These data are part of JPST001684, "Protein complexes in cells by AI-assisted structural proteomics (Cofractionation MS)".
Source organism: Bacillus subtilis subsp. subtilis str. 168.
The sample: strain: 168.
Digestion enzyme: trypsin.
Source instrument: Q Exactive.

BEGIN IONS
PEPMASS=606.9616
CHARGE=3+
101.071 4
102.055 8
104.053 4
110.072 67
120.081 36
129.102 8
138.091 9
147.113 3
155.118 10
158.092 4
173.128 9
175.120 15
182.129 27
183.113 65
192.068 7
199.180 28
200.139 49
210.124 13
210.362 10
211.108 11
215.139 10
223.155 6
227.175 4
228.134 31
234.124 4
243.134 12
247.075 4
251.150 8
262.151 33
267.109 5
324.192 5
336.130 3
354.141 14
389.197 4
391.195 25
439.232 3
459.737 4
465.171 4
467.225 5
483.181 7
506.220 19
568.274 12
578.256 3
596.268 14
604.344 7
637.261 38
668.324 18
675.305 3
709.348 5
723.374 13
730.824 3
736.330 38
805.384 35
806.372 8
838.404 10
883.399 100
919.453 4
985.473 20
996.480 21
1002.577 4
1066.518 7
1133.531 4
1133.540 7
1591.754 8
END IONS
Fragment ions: y1 = 175.120 | y2 = 262.151 | y3 = 391.195 | y4 = 506.220 | y5 = 637.261 | y6 = 736.330 | y7 = 883.399 | y8 = 996.480 | y9 = 1133.540 | y11(2+) = 675.305 | y13 = 1591.754 | b2 = 228.134 | y1-NH3 = 158.092 | y12-H2O(2+) = 730.824 | b2-H2O = 210.124 | b2-NH3 = 211.108 | b3-NH3 = 324.192 | b6-H2O = 668.324 | b7-H2O = 805.384 | b7-NH3 = 806.372 | b8-NH3 = 919.453 | b8-H2O(2+) = 459.737 | b9-NH3 = 1066.518 | a1 = 101.071 | a2 = 200.139 | LE-CO internal = 215.139 | HI-CO internal = 223.155 | LE internal = 243.134 | MD internal = 247.075 | HI internal = 251.150 | EH internal = 267.109 | SEH-H2O internal = 336.130 | SEH internal = 354.141 | SEHI internal = 467.225 | ESEH internal = 483.181 | immonium E = 102.055 | immonium M = 104.053 | immonium H = 110.072 | immonium F = 120.081
Best candidate: QVLESEHIFVMDESR 99%
Modifications: none
Elemental formula: C78H123N21O27S
Monoisotopic mass: 1817.8618 Da
Precursor error: +0.6 ppm
Share of listed intensity explained: 70%
Bonds covered: 11 of 14
Species: Bacillus subtilis